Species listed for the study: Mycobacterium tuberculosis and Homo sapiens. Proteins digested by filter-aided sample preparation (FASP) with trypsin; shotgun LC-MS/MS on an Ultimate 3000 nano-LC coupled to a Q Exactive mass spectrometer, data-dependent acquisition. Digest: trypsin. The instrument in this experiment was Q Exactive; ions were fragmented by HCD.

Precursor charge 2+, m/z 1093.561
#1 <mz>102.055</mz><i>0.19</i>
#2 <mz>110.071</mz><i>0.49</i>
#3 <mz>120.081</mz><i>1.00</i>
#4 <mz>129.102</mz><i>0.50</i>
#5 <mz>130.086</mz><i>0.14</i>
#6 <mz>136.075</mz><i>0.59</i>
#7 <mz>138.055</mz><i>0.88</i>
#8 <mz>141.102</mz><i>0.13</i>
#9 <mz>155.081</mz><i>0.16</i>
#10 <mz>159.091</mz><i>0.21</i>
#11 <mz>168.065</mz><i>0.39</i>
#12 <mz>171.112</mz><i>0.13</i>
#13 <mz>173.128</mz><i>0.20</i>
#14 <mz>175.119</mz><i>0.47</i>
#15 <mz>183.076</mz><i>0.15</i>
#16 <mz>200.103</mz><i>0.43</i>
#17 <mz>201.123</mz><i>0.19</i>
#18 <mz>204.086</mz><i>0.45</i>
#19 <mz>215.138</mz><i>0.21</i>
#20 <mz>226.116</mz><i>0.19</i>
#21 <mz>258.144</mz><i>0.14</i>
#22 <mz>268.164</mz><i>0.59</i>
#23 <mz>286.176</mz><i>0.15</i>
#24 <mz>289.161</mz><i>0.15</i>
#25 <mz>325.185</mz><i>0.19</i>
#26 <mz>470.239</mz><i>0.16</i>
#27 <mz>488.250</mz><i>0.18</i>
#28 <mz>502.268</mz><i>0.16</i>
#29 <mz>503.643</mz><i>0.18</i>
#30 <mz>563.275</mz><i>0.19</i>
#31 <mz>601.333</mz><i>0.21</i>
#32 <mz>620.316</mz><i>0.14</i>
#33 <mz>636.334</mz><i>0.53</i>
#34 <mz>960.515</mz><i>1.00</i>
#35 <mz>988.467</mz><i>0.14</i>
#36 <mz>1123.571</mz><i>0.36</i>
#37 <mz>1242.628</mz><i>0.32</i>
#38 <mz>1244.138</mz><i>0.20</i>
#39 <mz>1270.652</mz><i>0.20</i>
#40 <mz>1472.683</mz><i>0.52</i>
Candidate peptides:
#1 ATLVCLISDFYPGAVTVAW[Dioxidation]K (0.35)
Measured neutral mass: 2185.107 Da
Peak labels: 120.081: imm F, 129.102: y1-H2O, 130.086: y1-NH3, 136.075: imm Y, 155.081: b2-H2O, 159.091: imm W, 171.112: internal AV, 173.128: internal IS-CO, 201.123: internal IS, 215.138: internal TL, 226.116: internal PGA, 268.164: b3-H2O, 286.176: b3, 325.185: internal PGAV, 470.239: b5-H2O, 488.250: b5, 601.333: b6, 636.334: y5, 960.515: y9, 1123.571: y10, 1270.652: y11, 1472.683: y13